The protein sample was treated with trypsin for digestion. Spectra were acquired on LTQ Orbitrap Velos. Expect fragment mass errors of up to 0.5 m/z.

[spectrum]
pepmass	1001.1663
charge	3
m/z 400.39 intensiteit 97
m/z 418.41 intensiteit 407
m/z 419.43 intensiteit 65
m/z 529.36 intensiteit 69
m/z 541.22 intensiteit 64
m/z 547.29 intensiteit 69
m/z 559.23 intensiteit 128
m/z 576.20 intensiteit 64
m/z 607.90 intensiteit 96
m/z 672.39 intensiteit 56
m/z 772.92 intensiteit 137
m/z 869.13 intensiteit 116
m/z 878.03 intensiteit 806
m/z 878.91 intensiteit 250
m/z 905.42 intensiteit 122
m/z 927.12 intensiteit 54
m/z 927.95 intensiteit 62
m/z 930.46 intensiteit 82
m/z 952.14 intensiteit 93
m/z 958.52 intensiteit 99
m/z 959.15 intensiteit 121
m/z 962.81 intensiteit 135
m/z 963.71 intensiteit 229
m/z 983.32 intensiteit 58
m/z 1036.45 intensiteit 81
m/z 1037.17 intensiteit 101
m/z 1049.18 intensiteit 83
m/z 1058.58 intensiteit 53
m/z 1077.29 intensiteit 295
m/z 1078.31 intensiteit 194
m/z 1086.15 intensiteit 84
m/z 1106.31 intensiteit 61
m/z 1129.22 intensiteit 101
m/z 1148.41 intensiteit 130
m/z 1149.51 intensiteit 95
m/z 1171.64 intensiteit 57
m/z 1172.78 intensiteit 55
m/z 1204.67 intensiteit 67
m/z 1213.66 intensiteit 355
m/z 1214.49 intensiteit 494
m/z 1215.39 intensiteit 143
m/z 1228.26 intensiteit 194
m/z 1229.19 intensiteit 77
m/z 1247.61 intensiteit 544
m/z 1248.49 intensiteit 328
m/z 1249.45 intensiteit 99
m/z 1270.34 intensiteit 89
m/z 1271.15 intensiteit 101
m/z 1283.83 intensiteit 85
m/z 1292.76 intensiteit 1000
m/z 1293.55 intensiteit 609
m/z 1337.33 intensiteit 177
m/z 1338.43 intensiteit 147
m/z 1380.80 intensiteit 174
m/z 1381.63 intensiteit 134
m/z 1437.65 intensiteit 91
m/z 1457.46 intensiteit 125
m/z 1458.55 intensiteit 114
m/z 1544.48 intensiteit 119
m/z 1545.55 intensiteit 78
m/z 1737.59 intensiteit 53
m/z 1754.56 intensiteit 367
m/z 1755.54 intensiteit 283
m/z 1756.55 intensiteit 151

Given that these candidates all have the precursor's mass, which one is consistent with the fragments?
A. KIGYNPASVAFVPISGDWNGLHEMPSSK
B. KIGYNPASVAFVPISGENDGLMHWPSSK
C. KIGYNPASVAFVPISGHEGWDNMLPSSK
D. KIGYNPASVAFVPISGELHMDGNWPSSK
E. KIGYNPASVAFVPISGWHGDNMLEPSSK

E fits best. Ion matches (b and y): 22 for A, 21 for B, 22 for C, 21 for D and 30 for E.

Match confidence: very strong
Fragment assignments: 418.41: y(4); 419.43: y(4) M+1; 547.29: y(5); 559.23: b(5)-NH3; 576.20: b(5); 607.90: y(11)²⁺; 772.92: y(14)²⁺ or b(15)²⁺; 878.03: y(16)²⁺; 905.42: y(8); 930.46: b(9); 958.52: y(27)³⁺; 962.81: b(18)²⁺; 983.32: b(10)-H2O; 1036.45: y(19)²⁺; 1049.18: b(20)²⁺; 1077.29: y(10); 1078.31: y(10) M+1; 1086.15: y(20)²⁺; 1106.31: b(21)²⁺; 1148.41: b(11); 1149.51: b(11) M+1; 1171.64: b(22)²⁺; 1204.67: y(23)-H2O²⁺; 1213.66: y(23)²⁺; 1214.49: y(11); 1215.39: y(11) M+1; 1228.26: b(23)²⁺; 1247.61: b(12); 1248.49: b(12) M+1; 1270.34: y(24)²⁺; 1292.76: b(24)²⁺; 1380.80: y(26)²⁺; 1437.65: y(27)²⁺; 1457.46: y(13); 1458.55: y(13) M+1; 1544.48: y(14); 1545.55: y(14) M+1; 1737.59: y(16)-NH3; 1754.56: y(16); 1755.54: y(16) M+1